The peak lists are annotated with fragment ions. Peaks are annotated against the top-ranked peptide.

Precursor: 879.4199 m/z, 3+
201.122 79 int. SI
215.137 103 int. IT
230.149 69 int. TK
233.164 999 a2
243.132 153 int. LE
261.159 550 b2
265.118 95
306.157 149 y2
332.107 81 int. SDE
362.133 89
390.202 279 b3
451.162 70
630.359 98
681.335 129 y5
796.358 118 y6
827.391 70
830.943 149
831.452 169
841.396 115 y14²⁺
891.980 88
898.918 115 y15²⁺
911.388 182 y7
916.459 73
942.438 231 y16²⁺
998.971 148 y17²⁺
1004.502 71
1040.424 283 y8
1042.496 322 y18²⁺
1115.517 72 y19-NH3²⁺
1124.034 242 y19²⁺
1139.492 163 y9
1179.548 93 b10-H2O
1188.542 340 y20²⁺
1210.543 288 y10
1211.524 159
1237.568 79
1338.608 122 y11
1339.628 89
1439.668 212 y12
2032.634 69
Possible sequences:
1) FLEYSISDEITKAVEDDFVEMR (confidence 0.99)
Mods: none; Molecular formula: C117H178N26O41S; Error: +0.6 ppm; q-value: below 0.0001; Observed mass: 2635.238 Da; Order not fixed by the main ion series: F1-L2, E9-I10, F18-E20, M21-R22

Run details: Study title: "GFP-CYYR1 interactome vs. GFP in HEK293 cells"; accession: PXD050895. Sample from Homo sapiens. Conditions of this sample: strain: HEK293; material: cell lysate; extract: GFP-Trap affinity pull-down. Enzyme used for proteolysis: trypsin. Fragmentation was carried out by HCD, with Q Exactive HF-X as the instrument.